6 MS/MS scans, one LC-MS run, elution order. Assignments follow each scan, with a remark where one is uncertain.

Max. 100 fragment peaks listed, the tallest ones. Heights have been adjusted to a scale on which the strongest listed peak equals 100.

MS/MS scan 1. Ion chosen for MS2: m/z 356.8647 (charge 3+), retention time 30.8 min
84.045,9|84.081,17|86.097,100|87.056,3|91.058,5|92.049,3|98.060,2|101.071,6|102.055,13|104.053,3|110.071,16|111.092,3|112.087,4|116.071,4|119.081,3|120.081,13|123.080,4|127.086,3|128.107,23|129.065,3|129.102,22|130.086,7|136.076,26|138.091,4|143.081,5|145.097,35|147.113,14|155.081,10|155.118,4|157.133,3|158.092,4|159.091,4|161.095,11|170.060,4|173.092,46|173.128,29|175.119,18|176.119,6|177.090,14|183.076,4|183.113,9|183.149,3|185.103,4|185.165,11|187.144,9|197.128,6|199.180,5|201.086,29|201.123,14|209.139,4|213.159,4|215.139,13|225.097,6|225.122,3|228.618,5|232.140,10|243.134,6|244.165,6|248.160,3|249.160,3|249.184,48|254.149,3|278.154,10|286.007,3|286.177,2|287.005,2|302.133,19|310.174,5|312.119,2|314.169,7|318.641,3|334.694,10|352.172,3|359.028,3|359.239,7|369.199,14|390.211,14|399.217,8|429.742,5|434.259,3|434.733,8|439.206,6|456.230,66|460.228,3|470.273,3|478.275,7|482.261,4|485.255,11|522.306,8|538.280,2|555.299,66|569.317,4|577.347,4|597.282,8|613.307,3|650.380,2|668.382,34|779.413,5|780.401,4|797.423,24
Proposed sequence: VTAEVVTHGR (99%)
Calculated mass: 1067.5724 Da | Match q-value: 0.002
Ion assignments: imm(E-H2O) at 84.045; imm(E) at 102.055; imm(H) at 110.071; imm(R-NH3) at 112.087; y1-NH3+ at 158.092; a2+ at 173.128; y1+ at 175.119; b2-H2O+ at 183.113; y3++ at 185.103; b2+ at 201.123; y2+ at 232.140; a3+ at 244.165; b3-H2O+ at 254.149; internal TAE at 302.133; y6++ at 334.694; y3-NH3+ at 352.172; y3+ at 369.199; y7-H2O++ at 390.211; y7++ at 399.217; y8++ at 434.733; b5-H2O+ at 482.261; y9++ at 485.255; y5+ at 569.317; y6-H2O+ at 650.380; y6+ at 668.382; y7-H2O+ at 779.413; y7-NH3+ at 780.401; y7+ at 797.423

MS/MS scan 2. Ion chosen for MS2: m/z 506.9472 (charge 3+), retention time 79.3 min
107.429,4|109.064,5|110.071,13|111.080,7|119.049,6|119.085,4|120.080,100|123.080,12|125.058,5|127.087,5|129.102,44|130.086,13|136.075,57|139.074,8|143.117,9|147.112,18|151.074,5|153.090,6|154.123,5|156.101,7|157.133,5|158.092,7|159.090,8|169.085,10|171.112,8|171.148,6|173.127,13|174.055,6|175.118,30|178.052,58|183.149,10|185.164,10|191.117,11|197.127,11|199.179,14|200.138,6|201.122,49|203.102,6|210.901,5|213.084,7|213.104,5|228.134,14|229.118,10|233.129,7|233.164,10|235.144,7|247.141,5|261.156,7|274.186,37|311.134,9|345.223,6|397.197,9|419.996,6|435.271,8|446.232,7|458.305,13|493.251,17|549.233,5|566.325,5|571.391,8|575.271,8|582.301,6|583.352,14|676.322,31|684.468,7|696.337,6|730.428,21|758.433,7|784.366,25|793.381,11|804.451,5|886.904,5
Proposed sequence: KGVAINFLTEGDVR (99%)
Calculated mass: 1517.8202 Da | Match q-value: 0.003
Ion assignments: imm(F) at 120.080; y1-NH3+ at 158.092; y1+ at 175.118; internal GVA at 228.134; y2+ at 274.186; y4+ at 446.232; b6-NH3+ at 566.325; y5+ at 575.271; y10++ at 582.301; b6+ at 583.352; y6+ at 676.322; b7+ at 730.428

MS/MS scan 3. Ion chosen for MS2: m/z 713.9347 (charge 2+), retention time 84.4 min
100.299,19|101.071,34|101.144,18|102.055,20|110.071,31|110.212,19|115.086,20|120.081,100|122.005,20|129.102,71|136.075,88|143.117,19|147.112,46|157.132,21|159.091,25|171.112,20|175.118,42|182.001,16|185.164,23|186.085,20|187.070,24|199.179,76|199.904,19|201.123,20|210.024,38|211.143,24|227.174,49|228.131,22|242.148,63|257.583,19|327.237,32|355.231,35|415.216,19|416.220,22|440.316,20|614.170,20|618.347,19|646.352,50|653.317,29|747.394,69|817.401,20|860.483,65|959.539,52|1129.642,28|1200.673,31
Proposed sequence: LIAGIVLTGGGSQLK (99%)
Calculated mass: 1425.8555 Da | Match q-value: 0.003
Ion assignments: imm(Q) at 101.071; y1-H2O+ at 129.102; y1+ at 147.112; a2+ at 199.179; b2+ at 227.174; internal IAG at 242.148; a4+ at 327.237; b4+ at 355.231; y7+ at 646.352; y8+ at 747.394; y9+ at 860.483; y10+ at 959.539; y12+ at 1129.642; y13+ at 1200.673

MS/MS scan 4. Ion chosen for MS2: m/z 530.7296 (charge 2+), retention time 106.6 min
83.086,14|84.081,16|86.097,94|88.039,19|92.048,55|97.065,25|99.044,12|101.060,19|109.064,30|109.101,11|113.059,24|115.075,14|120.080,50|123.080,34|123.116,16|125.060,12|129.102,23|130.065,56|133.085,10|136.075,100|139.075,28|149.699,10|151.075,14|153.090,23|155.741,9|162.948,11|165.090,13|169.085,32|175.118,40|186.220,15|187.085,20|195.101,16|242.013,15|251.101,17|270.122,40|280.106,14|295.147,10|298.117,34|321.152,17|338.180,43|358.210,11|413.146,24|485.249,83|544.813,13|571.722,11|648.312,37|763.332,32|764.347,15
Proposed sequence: [-17.0265]-QWDYFYR (99%)
Calculated mass: 1059.4450 Da | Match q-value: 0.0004
Ion assignments: imm(D) at 88.039; imm(F) at 120.080; imm(Y) at 136.075; y1+ at 175.118; a2+ at 270.122; b2-H2O+ at 280.106; b2+ at 298.117; y2-NH3+ at 321.152; y2+ at 338.180; b3+ at 413.146; y3+ at 485.249; y4+ at 648.312; y5+ at 763.332

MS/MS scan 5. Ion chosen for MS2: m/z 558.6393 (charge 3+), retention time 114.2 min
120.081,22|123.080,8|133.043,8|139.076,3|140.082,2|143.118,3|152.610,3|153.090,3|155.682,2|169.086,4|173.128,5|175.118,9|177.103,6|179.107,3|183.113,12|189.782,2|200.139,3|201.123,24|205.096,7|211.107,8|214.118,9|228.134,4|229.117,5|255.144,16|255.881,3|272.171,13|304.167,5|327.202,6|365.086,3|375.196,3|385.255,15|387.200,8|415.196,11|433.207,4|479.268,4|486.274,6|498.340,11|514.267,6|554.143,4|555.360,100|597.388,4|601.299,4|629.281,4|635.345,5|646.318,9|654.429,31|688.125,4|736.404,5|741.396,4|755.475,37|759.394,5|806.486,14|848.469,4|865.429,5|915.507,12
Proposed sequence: EVGFVNLC[+57.0215]TVGLLPR (50%); alternatively EVGFVNLC[+57.0215]TVGLIPR (50%)
Ion assignments for the leading candidate: imm(F) at 120.081; imm(C(cam)) at 133.043; y1+ at 175.118; internal GF-CO at 177.103; internal NL-CO at 200.139; a2+ at 201.123; internal GF at 205.096; b2-H2O+ at 211.107; internal VN at 214.118; internal NL at 228.134; b2+ at 229.117; y2-NH3+ at 255.144; y2+ at 272.171; internal VGF at 304.167; internal VNL at 327.202; y3+ at 385.255; b4-H2O+ at 415.196; b4+ at 433.207; y4+ at 498.340; b5-H2O+ at 514.267; y5+ at 555.360; b6+ at 646.318; y6+ at 654.429; b7-H2O+ at 741.396; y7+ at 755.475; b7+ at 759.394; y8+ at 915.507

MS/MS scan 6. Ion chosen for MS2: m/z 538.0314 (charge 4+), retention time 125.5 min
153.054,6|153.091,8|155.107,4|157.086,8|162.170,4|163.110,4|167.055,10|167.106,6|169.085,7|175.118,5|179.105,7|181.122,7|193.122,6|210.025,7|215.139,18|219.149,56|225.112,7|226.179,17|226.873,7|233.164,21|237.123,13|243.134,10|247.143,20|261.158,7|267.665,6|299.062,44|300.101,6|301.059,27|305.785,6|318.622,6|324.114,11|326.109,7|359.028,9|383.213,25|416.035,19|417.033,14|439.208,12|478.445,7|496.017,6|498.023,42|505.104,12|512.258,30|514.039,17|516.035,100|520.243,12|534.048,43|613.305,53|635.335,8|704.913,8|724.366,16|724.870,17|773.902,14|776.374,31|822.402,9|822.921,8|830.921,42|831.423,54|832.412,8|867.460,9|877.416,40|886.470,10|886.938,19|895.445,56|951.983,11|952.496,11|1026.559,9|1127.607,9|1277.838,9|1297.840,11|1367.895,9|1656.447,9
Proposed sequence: VFLENVIRDSVTYTEHAR (99%)
Calculated mass: 2148.0964 Da | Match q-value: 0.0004
Ion assignments: y1+ at 175.118; a2+ at 219.149; b2+ at 247.143; y3+ at 383.213; y7++ at 439.208; y4+ at 512.258; y5+ at 613.305; b16+++ at 635.335; y12++ at 724.366; y12++ 13C at 724.870; y13++ at 773.902; y6+ at 776.374; y14-NH3++ at 822.402; y14++ at 830.921; y14++ 13C at 831.423; y7+ at 877.416; y15-NH3++ at 886.938; y15++ at 895.445; y16++ at 951.983; b16++ at 952.496

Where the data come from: The digesting enzyme was trypsin. MS/MS on Q Exactive, fragmentation by HCD.